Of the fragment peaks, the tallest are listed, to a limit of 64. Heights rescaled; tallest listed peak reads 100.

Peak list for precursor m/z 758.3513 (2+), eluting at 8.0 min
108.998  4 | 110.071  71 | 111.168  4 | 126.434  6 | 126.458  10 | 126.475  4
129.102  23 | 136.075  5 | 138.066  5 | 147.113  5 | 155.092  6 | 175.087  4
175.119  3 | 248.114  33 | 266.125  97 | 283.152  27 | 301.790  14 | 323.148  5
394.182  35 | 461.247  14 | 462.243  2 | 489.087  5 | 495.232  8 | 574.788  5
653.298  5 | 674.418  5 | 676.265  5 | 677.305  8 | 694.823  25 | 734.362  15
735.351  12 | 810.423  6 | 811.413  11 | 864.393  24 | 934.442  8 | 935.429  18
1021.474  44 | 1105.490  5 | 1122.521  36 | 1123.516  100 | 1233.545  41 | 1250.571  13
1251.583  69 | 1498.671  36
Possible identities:
1) AGHQTSAESWGTGRA | 99%
Modifications: none
Chemical formula: C62H94N22O23
Calculated monoisotopic mass: 1514.6862 Da
Precursor mass error: +1.2 ppm
Matched intensity: 49%
Backbone bonds with an ion: 7 of 14
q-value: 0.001
Taxon: Sordaria macrospora
Observed mass: 1514.688 Da
Residues the ladder does not order: A1-H3, S9-W10, G11-A15
Identified fragments: 110.071 [Imm-H], 248.114 [b3-H2O], 266.125 [b3], 323.148 [int(GHQ)], 394.182 [b4], 461.247 [y5], 495.232 [b5], 653.298 [b7], 734.362 [y7], 934.442 [y9], 1021.474 [y10], 1105.490 [y11-NH3], 1122.521 [y11], 1233.545 [y12-NH3], 1250.571 [y12]

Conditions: Sample source (organism): Sordaria macrospora. Conditions of this sample: strain: R19027 (wild type); genotype: wild type; genome: PRJNA391581; material: mycelium; time: 7 days; medium: BMM liquid medium; method: trypsin digestion, pH 8. The peptides come from proteins digested with trypsin.